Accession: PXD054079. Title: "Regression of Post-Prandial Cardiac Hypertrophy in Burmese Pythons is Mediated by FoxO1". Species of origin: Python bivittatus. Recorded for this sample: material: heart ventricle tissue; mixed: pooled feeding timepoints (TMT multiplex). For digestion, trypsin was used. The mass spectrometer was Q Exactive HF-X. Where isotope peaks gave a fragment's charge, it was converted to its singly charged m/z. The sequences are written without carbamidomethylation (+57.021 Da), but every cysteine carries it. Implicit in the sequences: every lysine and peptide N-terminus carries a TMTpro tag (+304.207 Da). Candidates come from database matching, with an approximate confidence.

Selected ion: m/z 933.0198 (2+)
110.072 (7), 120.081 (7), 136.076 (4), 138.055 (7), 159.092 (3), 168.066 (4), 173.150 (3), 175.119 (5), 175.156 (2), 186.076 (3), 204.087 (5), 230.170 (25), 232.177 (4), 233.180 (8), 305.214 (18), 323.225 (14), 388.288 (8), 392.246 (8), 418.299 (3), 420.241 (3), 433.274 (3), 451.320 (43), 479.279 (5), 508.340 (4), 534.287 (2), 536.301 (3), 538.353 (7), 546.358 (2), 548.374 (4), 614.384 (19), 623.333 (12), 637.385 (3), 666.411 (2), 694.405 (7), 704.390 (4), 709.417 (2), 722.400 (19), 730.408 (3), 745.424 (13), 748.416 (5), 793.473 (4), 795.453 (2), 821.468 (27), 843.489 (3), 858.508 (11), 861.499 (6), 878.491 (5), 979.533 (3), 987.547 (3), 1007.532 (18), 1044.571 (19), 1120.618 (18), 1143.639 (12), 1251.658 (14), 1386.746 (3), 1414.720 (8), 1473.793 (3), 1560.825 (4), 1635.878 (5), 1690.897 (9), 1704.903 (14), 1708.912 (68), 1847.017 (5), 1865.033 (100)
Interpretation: SSGSVVGELMYK
Match probability: 99%
Also possible: nothing close
Modifications: only the fixed ones; Calculated mass: 1864.0261 Da; Matched intensity: 60%; Bond coverage: 11 of 11; Organism: Python bivittatus
Explained peaks:
imm(Y)	136.076
tag ion	305.214
b1	392.246
y1	451.320
b2	479.279
b3	536.301
y2	614.384
b4	623.333
a5	694.405
b5-H2O	704.390
b5	722.400
y3	745.424
a6	793.473
b6	821.468
y4	858.508
b7	878.491
a8	979.533
y5	987.547
b8	1007.532
y6	1044.571
b9	1120.618
y7	1143.639
b10	1251.658
b11	1414.720
y11	1473.793
p	1865.033